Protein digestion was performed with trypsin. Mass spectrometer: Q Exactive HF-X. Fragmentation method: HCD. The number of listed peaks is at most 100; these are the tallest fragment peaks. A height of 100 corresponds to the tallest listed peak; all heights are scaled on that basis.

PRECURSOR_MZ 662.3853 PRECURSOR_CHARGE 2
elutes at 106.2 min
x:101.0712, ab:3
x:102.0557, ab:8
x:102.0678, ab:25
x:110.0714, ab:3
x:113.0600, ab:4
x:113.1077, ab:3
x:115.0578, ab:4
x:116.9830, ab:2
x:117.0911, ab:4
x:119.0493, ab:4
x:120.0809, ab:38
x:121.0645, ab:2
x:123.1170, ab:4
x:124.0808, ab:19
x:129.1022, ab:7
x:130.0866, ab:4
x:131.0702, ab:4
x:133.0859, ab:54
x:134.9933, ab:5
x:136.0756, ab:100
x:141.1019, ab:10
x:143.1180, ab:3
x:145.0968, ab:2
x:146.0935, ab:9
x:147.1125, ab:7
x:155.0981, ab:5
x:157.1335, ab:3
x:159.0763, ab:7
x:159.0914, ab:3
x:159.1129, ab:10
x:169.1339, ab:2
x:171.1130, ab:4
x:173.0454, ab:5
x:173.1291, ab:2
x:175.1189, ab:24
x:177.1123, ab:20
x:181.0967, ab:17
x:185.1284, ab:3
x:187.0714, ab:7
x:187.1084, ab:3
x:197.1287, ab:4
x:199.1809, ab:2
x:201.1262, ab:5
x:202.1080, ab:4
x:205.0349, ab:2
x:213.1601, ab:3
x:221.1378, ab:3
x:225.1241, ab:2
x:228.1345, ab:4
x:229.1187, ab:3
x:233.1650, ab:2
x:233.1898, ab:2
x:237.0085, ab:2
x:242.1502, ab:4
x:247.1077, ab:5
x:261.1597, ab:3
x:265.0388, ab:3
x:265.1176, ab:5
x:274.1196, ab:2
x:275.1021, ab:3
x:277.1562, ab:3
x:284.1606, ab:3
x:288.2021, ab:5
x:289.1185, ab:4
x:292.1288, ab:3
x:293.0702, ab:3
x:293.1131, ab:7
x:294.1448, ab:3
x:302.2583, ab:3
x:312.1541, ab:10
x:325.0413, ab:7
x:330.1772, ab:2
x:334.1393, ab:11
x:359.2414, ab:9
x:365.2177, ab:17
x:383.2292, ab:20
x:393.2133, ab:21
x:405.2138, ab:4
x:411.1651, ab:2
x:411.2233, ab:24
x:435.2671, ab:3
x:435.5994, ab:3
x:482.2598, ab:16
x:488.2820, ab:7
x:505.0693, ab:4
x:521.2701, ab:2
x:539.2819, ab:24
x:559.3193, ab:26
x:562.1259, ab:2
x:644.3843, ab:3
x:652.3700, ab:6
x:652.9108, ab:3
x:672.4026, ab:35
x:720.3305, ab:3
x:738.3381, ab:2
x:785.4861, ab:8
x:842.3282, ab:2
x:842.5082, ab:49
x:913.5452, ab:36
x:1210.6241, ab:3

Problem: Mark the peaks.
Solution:
mz,ion
175.1189,y1
288.2021,y2
359.2414,y3
488.2820,y4
559.3193,y5
672.4026,y6
785.4861,y7
842.5082,y8
913.5452,y9
225.1241,b2
312.1541,b3
411.2233,b4
482.2598,b5
539.2819,b6
652.3700,b7
294.1448,b3-H2O
393.2133,b4-H2O
521.2701,b6-H2O
197.1287,a2
284.1606,a3
383.2292,a4
228.1345,int. VAG
242.1502,int. AGL
101.0712,Imm-Q
102.0557,Imm-E

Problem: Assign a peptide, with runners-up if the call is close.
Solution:
#1 [-17.0265]-QLSVAGLIAEAIR (99%)